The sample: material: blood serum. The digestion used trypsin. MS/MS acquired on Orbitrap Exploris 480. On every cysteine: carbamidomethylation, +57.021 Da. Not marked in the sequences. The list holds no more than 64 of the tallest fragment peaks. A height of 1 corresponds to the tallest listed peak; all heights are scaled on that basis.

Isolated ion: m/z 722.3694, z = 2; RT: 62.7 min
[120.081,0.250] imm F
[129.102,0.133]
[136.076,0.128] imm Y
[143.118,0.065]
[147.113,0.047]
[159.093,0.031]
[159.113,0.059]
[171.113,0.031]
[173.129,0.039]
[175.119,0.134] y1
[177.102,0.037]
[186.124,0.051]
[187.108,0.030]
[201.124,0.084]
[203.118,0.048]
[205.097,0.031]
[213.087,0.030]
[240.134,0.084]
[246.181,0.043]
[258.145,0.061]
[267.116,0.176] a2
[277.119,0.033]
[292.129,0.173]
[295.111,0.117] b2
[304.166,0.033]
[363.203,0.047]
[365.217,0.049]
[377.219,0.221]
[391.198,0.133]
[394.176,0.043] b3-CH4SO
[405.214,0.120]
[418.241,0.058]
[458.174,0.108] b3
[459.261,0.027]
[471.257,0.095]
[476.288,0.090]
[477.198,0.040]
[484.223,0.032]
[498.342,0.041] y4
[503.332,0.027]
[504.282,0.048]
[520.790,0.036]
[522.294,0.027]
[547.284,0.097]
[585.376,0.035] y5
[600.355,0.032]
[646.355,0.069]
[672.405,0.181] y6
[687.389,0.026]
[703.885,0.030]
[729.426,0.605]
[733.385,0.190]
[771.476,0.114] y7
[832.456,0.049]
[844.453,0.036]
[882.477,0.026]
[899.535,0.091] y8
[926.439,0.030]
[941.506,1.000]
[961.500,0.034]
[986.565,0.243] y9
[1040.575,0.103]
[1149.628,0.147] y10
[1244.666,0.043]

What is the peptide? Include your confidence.
M(+15.99)FYSQVSSPLLR (very high, 99%)

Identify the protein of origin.
Inter-alpha-trypsin inhibitor heavy chain 2 (itih2, A0A8C4NZU9), residues 495 to 506.